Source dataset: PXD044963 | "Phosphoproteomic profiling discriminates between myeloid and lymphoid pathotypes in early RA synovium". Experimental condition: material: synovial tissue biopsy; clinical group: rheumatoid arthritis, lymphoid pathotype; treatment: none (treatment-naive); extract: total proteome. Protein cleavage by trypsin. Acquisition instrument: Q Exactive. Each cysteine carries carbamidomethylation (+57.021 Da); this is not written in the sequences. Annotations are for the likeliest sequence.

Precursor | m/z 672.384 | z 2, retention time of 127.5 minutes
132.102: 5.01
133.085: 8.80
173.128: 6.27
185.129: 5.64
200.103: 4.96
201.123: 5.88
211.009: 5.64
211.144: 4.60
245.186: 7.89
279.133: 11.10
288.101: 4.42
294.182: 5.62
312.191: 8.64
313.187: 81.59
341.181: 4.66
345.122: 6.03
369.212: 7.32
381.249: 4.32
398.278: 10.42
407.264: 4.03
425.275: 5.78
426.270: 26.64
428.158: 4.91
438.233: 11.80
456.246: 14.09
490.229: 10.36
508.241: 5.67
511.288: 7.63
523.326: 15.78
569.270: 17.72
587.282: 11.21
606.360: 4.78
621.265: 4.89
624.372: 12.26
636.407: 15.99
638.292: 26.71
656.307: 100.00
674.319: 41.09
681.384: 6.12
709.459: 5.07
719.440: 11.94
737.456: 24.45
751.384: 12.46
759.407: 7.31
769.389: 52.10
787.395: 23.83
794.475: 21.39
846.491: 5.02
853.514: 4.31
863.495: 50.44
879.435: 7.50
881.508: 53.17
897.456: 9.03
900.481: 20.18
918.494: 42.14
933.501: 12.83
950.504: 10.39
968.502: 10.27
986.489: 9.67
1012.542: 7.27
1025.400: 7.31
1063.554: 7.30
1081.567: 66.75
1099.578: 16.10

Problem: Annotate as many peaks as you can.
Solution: y1+ (132.102); SI-CO internal (173.128); b2+ (185.129); AQ internal (200.103); SI internal (201.123); LP internal (211.144); y2+ (245.186); PLT-H2O internal (294.182); PLT internal (312.191); b3+ (313.187); PLTG internal (369.212); a4+ (398.278); LPLT internal (425.275); b4+ (426.270); PLTGS internal (456.246); b5+ (523.326); PLTGSM internal (587.282); b6+ (636.407); a7+ (709.459); b7-H2O+ (719.440); b7+ (737.456); b8+ (794.475); a9+ (853.514); b9-H2O+ (863.495); b9+ (881.508); y9-H2O+ (900.481); y9+ (918.494); b10+ (1012.542); b11-H2O+ (1081.567); b11+ (1099.578)

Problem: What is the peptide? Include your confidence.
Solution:
- IAQLPLTGSMSII, 99%

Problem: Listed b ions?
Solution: b2, b3, b4, b5, b6, b7, b8, b9, b10 and b11.

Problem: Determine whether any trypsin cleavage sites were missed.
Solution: None present.

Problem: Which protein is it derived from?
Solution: Pigment epithelium-derived factor (SERPINF1, P36955), residues 263 to 275.